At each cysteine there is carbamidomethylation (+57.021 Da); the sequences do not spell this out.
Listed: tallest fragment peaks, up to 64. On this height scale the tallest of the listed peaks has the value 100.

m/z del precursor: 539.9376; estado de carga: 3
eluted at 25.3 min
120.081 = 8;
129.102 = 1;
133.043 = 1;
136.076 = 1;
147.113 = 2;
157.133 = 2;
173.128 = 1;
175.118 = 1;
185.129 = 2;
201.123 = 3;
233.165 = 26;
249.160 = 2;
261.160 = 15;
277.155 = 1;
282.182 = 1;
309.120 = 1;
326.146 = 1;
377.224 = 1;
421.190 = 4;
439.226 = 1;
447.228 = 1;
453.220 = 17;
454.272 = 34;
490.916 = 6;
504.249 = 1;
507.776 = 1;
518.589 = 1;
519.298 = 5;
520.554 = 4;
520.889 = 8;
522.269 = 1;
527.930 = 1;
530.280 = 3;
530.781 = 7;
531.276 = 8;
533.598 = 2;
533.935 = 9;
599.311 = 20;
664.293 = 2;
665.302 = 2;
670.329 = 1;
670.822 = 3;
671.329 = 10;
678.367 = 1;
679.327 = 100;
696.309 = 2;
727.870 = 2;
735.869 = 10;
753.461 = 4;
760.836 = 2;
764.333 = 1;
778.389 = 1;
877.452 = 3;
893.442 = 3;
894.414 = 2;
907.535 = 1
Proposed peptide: FLCCSASYLKGRR
Confidence in the match: 0.90
Explained intensity: 63%
Cleavages seen: 5 of 12
Precursor neutral mass: 1616.791 Da
Peak labels: {"y1": 175.118, "y9(2+)": 519.298, "y10(2+)": 599.311, "y11(2+)": 679.327, "y11(3+)": 453.220, "y12(2+)": 735.869, "y12(3+)": 490.916, "b2": 261.160, "b3": 421.190, "a2": 233.165, "precursor-H2O(3+)": 533.935, "internal YL-CO": 249.160, "internal YL": 277.155, "immonium F": 120.081, "immonium C(cam)": 133.043, "immonium Y": 136.076}

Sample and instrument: Sample details: run type: standard. Fragmentation was done with HCD. Source: synthetic peptides.